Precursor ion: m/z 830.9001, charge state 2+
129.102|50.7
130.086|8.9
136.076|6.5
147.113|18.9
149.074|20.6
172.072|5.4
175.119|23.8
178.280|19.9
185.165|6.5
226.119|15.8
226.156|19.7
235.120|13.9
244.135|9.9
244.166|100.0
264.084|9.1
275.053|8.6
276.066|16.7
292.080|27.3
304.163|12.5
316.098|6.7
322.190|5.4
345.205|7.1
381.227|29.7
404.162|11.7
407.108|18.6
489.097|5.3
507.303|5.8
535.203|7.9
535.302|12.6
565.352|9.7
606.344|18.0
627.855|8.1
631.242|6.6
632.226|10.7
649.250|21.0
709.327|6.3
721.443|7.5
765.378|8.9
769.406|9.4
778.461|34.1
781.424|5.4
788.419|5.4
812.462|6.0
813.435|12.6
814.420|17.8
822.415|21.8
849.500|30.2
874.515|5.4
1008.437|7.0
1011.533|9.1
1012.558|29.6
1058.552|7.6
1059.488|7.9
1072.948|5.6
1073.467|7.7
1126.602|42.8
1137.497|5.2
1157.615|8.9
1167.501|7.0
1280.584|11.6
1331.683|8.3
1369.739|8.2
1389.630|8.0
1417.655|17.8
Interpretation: MC(cam)DKNYAGGVALHPK (99%)
Formula: C71H113N21O21S2 | Calculated mass: 1659.7861 Da | Mass error: -0.3 ppm | Bonds covered: 13 of 14 | Protein match: Disintegrin and metalloproteinase domain-containing protein 2 (Adam2, Q60718) | Residues: 292-306 | Organism: Mus musculus | Order not fixed by the main ion series: G9-V10
Identified fragments:
147.113  y1
244.166  y2
381.227  y3
565.352  y5
721.443  y7
778.461  y8
849.500  y9
1012.558  y10
1126.602  y11
627.855  y12(2+)
1369.739  y13
765.378  y14(2+)
292.080  b2
407.108  b3
535.203  b4
649.250  b5
1167.501  b11
1280.584  b12
1417.655  b13
709.327  b13(2+)
129.102  y1-H2O
130.086  y1-NH3
226.156  y2-H2O
631.242  b5-H2O
632.226  b5-NH3
264.084  a2
235.120  internal HP
276.066  internal C(cam)D
322.190  internal ALH
404.162  internal C(cam)DK
136.076  imm Y

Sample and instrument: Taxon: Mus musculus. Sample details: material: chromatoid body from testis; genotype: control (Smg6 floxed, Ngn3-Cre negative); extract: DDX4 immunoprecipitation (chromatoid body isolation). Enzyme: trypsin. For these measurements the instrument was LTQ Orbitrap Elite and fragmentation was done by HCD.